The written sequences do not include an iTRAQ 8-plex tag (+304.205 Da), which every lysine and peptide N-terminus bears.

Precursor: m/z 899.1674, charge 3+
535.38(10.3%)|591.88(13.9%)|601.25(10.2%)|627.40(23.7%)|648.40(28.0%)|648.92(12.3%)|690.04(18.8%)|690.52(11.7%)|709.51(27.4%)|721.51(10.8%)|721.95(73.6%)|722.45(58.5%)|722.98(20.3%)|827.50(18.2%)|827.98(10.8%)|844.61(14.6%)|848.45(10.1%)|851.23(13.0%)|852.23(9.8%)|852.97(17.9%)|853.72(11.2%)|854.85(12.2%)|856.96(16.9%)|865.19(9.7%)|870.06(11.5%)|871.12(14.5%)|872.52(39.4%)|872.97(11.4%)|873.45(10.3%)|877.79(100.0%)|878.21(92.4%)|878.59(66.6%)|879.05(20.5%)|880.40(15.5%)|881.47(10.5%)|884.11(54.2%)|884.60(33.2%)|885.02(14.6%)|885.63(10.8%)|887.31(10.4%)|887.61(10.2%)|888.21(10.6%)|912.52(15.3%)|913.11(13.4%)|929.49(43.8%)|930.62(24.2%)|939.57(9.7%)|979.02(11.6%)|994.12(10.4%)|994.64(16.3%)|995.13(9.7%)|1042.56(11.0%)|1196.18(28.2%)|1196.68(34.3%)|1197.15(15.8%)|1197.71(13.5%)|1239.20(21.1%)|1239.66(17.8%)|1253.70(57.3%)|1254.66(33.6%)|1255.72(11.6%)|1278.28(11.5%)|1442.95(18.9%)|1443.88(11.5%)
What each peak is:
709.51,y4
872.52,y5 +Y
929.49,y6 +G
1042.56,y7 +I
1253.70,y9 +PN
627.40,y9++
877.79,y13++
884.60,b2 +FK
535.38,b4++ +GQ
591.88,b5++ +I
648.40,b6++ +L
1442.95,b7 +M(ox)
721.95,b7++
827.50,b9++ +PN
884.11,b10++ +I
994.12,b12++ +GY
912.52,b11++ or y6-NH3
930.62,y6 13C
1254.66,y9 13C
1443.88,b7 13C
Proposed peptide: FKGQILM(ox)PNIGYGSNK
Est. probability: 0.99
Formula: C101[13C]21H199N30[15N]3O32S
Theoretical neutral mass: 2694.5295 Da
Error: -18.2 ppm
Matched intensity: 45%
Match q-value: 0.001
Measured neutral mass: 2694.480 Da

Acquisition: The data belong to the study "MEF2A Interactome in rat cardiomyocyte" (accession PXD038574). Species of origin: Rattus norvegicus. Recorded for this sample: strain: Sprague Dawley; material: primary neonatal cardiomyocytes; treatment: anti-Flag immunoprecipitation; medium: DMEM/F12 with 10% fetal bovine serum; mixed conditions: 3 Flag-MEF2A transfected and 3 non-transfected control IPs. The digesting enzyme was trypsin. Fragmentation: CID; instrument: Orbitrap Fusion. Fragment m/z values are accurate only to about 0.5.